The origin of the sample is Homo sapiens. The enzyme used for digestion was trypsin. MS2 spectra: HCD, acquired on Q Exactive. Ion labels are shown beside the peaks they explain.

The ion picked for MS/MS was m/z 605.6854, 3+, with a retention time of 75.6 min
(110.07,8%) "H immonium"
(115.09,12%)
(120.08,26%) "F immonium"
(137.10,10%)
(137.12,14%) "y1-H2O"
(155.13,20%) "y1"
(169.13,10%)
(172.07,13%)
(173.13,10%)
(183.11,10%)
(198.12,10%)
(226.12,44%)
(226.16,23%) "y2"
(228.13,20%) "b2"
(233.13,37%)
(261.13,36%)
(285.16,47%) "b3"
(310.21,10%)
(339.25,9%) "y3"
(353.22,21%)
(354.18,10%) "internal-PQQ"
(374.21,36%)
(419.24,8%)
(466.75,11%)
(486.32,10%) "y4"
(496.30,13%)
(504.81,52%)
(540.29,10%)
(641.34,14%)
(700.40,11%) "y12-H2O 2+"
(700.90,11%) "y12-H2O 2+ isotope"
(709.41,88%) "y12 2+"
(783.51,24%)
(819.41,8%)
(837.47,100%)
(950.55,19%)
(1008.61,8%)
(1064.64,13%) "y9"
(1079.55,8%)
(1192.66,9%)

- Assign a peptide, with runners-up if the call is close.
  1. INGIPQQHTQVLFIAK(+8.01) (near certain, 99%)

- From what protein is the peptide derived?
  Cell adhesion molecule CEACAM5 (CEACAM5, P06731), residues 629 to 644.

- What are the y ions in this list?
  y1, y2, y3, y4, y9 and y12.

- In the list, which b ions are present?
  b2 and b3.